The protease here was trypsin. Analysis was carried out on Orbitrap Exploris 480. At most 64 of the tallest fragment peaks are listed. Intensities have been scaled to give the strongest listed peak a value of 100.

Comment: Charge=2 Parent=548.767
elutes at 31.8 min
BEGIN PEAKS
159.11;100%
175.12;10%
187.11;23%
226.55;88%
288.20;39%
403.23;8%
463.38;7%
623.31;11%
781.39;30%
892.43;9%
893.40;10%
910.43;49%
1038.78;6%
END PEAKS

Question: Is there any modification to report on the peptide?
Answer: Nope.

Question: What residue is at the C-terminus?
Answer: Arginine [R].

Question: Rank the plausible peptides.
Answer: SVEGTGYDLR 0.99

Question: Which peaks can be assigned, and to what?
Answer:
175.12 → y1
288.20 → y2
403.23 → y3
623.31 → y5
781.39 → y7
910.43 → y8
187.11 → b2
893.40 → y8-NH3
159.11 → a2

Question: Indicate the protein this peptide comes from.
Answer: Aldose 1-epimerase (SAMN02745226_01249, A0A1M7SUL8), residues 226 to 235.

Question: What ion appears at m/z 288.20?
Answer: The ion at m/z 288.20 is y2, corresponding to the last 2 residues (LR), charge 1+.

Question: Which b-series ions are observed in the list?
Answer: b2.

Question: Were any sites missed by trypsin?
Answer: No site was missed.